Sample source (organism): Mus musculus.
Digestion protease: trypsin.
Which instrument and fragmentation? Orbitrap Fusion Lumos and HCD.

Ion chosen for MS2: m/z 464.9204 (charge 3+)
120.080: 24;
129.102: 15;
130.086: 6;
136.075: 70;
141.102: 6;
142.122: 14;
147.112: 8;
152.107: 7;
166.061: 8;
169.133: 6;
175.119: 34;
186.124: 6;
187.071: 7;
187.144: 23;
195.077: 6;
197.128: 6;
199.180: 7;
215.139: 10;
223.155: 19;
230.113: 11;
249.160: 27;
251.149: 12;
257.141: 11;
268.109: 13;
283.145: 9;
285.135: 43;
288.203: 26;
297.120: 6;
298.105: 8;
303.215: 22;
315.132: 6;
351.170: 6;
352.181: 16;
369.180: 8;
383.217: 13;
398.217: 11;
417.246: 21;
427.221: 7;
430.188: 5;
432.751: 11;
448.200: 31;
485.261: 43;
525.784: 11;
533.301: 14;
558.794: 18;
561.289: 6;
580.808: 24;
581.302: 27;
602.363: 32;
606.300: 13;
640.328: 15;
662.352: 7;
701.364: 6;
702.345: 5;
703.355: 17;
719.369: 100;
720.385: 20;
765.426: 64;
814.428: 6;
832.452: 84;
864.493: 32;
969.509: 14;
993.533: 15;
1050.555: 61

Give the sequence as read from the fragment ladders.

Precursor (3+) at m/z 464.9204: neutral mass 1391.739 Da.

For the y series, read from the C-terminus and start from water plus a proton (19.018):
y1 175.119: +156.101 = R
y2 288.203: +113.084 = L/I
y3 417.246: +129.043 = E
y4 602.363: +185.117 = K(+57.02)
y5 765.426: +163.063 = Y
y6 864.493: +99.067 = V
y7 993.533: +129.040 = E
y8 1050.555: +57.022 = G
The gap from the last y ion to the whole peptide (MH+) is 342.19, which corresponds to maybe R + W; order not shown

Result: [gap 342.19]GEVYK(+57.02)ELR, incomplete where a mass is shown. Any L could be I.

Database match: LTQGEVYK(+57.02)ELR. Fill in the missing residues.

LTQ weighs 342.190, for the gap of 342.19.
Its calculated mass is 1391.741 Da, and the precursor gives 1391.739.

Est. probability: 0.90
Annotated peaks: imm(Y) 136.075 | y1 175.119 | internal-GE 187.071 | a2 187.144 | b2-H2O 197.128 | b2 215.139 | internal-TQ 230.113 | y2 288.203 | internal-QGE-H2O 297.120 | internal-QGE 315.132 | y5^2+ 383.217 | y3 417.246 | y6^2+ 432.751 | y8^2+ 525.784 | y9-H2O^2+ 580.808 | y9-NH3^2+ 581.302 | y4 602.363 | y5 765.426 | y6 864.493 | y7 993.533 | y8 1050.555